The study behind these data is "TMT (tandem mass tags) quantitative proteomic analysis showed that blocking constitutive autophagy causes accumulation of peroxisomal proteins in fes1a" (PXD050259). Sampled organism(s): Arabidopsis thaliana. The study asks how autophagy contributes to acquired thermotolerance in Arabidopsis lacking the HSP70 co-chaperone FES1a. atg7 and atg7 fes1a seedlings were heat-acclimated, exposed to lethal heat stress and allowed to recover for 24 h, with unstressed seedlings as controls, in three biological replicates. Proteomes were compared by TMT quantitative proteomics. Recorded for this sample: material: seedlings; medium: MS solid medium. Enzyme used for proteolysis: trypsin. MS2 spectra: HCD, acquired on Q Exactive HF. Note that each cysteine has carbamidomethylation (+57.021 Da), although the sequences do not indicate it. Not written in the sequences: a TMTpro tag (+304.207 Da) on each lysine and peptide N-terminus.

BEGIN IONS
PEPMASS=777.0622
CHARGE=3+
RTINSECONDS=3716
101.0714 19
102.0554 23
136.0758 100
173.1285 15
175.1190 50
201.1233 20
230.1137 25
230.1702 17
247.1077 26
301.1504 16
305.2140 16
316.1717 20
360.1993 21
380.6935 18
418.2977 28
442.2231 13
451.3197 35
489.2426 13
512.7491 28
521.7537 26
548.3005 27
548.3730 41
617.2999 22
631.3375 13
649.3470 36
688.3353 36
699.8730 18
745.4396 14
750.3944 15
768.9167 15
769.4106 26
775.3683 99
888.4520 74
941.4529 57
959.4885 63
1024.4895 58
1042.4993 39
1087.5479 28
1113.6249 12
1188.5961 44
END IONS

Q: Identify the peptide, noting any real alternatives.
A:
* NETEYTVTQAISAQEANR - high

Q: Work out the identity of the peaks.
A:
y(1): 175.1190
y(3): 360.1993
y(4): 489.2426
y(5): 617.2999
y(6): 688.3353
y(7): 775.3683
y(8): 888.4520
y(9): 959.4885
y(10): 1087.5479
y(11): 1188.5961
b(2): 548.3005
b(3): 649.3470
b(5): 941.4529
b(6): 1042.4993
b(3)-H2O: 631.3375
b(6)-H2O: 1024.4895
TV-CO internal: 173.1285
TV internal: 201.1233
TQ internal: 230.1137
TQA internal: 301.1504
immonium Q: 101.0714
immonium E: 102.0554
immonium Y: 136.0758
cleaved tag: 305.2140